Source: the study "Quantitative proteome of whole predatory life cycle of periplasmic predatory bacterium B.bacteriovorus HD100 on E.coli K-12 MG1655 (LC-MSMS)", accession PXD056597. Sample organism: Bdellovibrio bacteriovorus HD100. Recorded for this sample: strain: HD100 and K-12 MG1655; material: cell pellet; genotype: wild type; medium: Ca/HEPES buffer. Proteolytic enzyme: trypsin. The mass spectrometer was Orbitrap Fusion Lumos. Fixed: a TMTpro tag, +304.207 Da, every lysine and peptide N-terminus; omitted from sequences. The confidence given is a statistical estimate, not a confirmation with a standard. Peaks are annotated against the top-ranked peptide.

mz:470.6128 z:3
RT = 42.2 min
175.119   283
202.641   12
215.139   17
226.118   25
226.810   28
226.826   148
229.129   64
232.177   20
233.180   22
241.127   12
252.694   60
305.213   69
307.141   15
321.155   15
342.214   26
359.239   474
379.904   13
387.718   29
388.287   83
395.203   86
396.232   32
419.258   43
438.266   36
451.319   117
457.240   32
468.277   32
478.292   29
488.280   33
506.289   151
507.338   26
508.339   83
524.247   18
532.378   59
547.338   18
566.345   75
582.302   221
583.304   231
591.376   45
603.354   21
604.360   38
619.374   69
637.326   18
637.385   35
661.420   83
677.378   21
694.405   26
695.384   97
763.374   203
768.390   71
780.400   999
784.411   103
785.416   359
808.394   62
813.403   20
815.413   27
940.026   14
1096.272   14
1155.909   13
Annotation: 305.213 = cleaved tag, 387.718 = y4-17^2, 396.232 = y4^2, 419.258 = b1, 451.319 = y1, 478.292 = a2, 488.280 = b2-18, 506.289 = b2, 566.345 = y2, 591.376 = a3, 619.374 = b3, 677.378 = y3-17, 694.405 = y3
Leading candidate: NSLPQDK (confidence 90%)
Mods: only the fixed ones; Matched intensity: 15%; Protein's organism: Bdellovibrio bacteriovorus; Neutral mass: 1408.817 Da; Order not fixed by the main ion series: none